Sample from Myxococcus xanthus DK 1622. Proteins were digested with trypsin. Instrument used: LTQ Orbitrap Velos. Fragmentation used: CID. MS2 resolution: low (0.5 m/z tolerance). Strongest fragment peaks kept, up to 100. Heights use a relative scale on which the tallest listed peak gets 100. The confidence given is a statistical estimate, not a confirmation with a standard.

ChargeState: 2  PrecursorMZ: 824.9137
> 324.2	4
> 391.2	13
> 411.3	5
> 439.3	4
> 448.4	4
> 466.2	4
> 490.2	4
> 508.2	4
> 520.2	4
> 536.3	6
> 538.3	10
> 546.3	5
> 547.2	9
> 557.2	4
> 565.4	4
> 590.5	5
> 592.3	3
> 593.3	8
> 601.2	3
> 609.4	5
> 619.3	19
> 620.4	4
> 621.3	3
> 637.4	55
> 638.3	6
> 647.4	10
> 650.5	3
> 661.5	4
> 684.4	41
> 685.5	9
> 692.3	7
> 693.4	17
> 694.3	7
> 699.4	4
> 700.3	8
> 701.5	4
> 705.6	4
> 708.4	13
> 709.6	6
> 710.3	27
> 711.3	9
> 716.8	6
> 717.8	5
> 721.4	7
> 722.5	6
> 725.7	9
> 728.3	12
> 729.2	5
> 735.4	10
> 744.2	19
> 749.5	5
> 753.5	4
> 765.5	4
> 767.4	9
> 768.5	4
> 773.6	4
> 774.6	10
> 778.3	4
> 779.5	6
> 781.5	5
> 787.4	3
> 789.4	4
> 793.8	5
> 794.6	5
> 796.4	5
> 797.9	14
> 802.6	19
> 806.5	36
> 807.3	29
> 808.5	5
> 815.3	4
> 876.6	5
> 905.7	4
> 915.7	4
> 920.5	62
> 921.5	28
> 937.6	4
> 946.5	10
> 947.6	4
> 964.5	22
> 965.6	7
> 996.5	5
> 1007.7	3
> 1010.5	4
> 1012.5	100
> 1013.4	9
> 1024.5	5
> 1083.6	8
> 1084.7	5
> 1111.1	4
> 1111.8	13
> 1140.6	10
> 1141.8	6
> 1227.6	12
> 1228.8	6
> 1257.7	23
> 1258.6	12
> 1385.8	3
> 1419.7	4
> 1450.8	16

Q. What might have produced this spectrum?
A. TPPELVPGNPLHYASG (0.99)

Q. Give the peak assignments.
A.
647.4  y6
1012.5  y10
1450.8  y14
774.6  y15++
538.3  b5
637.4  b6
708.4  b13++
619.3  b6-H2O
609.4  a6
620.4  b6-H2O 13C
638.3  b6 13C
1013.4  y10 13C

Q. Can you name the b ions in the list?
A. b5, b6 and b13.